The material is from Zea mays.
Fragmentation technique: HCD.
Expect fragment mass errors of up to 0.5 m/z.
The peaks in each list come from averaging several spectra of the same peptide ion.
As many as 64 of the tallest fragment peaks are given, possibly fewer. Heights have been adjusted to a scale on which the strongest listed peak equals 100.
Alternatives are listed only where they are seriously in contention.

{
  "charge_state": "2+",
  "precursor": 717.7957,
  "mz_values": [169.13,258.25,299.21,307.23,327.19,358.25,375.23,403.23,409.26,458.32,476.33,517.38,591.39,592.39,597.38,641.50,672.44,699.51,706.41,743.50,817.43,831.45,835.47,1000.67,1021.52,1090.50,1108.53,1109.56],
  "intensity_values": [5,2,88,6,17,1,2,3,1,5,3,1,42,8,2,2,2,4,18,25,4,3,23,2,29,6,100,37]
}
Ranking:
1. YYSGEEDGLDMR 0.90
Chemical formula: C60H87N15O24S
Calculated monoisotopic mass: 1433.5769 Da
Intensity explained: 85%
Cleavages seen: 5 of 11
Order not shown by the fragments: G4-E5, G8-R12
Fragment matches:
299.21,a2
327.19,b2
403.23,y3-H2O
517.38,y4-NH3
591.39,y5
592.39,y5 13C
706.41,y6
817.43,y7-H2O
835.47,y7
1021.52,y9
1090.50,y10-H2O
1108.53,y10
1109.56,y10 13C